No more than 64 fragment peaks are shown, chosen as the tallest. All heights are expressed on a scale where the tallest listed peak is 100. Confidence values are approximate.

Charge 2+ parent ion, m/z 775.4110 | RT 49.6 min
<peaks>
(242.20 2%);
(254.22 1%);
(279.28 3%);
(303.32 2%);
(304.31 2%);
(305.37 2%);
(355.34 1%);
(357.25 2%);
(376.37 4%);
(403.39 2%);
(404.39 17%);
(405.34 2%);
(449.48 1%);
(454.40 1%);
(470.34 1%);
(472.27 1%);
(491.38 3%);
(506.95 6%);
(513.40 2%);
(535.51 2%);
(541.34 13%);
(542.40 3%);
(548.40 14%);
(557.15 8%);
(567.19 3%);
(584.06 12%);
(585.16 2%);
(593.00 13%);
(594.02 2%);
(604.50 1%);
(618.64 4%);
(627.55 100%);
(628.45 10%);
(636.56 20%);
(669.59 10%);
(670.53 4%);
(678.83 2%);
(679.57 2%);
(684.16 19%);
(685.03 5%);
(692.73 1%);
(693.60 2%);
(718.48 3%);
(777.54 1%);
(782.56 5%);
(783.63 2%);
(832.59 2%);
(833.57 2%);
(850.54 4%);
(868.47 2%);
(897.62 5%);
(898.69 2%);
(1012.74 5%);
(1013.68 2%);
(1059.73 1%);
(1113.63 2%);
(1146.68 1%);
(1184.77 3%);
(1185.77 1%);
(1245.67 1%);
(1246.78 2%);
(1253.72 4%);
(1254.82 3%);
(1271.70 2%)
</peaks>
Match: (+304.21)-VHQLDDTASIF [near certain, 99%]
Elemental formula: C62[13C]7H108N17[15N]O22 | Precursor error: -1.1 ppm | Intensity explained: 75% | Bonds covered: 8 of 10 | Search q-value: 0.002 | Order not fixed by the main ion series: T7-A8, I10-F11
Assignments: 279.28 (y2), 404.39 (b1), 541.34 (b2), 669.59 (b3), 782.56 (b4), 897.62 (b5), 1012.74 (b6), 506.95 (b6++), 1184.77 (b8), 593.00 (b8++), 1271.70 (b9), 636.56 (b9++), 548.40 (b7-H2O++), 584.06 (b8-H2O++), 1253.72 (b9-H2O), 627.55 (b9-H2O++), 684.16 (b10-H2O++), 376.37 (a1), 405.34 (b1 isotope), 542.40 (b2 isotope), 670.53 (b3 isotope), 783.63 (b4 isotope), 898.69 (b5 isotope), 1013.68 (b6 isotope), 1185.77 (b8 isotope)

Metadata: The sample was obtained from Rattus rattus. Proteolysis: trypsin. Instrument and fragmentation method: LTQ Orbitrap Velos, CID. Fragment masses are of low resolution, good to about 0.5 m/z.